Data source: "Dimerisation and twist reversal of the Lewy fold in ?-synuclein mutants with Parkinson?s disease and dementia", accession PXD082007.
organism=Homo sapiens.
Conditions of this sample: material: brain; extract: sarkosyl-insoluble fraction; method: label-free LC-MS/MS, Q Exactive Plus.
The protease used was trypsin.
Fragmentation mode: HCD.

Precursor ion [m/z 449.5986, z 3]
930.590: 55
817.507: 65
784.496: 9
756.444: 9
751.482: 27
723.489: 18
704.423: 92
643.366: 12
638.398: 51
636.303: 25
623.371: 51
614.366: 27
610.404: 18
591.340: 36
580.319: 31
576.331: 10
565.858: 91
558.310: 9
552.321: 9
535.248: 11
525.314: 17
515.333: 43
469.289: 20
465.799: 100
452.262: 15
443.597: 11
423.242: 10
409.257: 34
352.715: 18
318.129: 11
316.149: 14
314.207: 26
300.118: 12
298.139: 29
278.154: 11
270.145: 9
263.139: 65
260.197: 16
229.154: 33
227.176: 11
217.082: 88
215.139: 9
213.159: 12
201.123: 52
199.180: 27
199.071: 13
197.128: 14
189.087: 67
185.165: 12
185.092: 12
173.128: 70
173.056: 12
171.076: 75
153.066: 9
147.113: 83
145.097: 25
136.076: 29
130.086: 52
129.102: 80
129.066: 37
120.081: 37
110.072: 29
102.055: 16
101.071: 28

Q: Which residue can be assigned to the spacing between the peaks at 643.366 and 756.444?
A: A gap of 113.078 fits leucine or isoleucine (L/I), residue mass 113.084.

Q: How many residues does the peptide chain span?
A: 11 residues in total.

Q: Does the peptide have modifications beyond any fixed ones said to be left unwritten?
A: Yes, the peptide is modified: carbamidomethylation on C8.

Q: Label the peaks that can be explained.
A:
y1: 147.113
y4: 591.340
y5: 704.423
y5^2+: 352.715
y6: 817.507
y6^2+: 409.257
y7: 930.590
y7^2+: 465.799
y8^2+: 515.333
y9^2+: 565.858
y10^2+: 623.371
b2: 217.082
b3: 318.129
b6: 643.366
b7: 756.444
y1-H2O: 129.102
y1-NH3: 130.086
y10-H2O^2+: 614.366
b2-H2O: 199.071
b3-H2O: 300.118
a2: 189.087
precursor-H2O^3+: 443.597
int. TV-CO: 173.128
int. VL-CO: 185.165
int. LI-CO: 199.180
int. TV: 201.123
int. VL: 213.159
int. LI: 227.176
int. DTV-H2O: 298.139
int. TVL: 314.207
int. DTV: 316.149

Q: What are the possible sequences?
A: TDTVLILC[Carbamidomethyl]RKK
Match confidence: 99%

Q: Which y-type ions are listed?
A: y1, y4, y5, y6, y7, y8, y9 and y10.

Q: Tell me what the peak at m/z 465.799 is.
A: The identity of the m/z 465.799 peak is y7^2+: the last 7 residues (LILCRKK), charge 2+.

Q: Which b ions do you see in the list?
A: b2, b3, b6 and b7.

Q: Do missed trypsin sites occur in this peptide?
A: 2, namely after R9 and K10.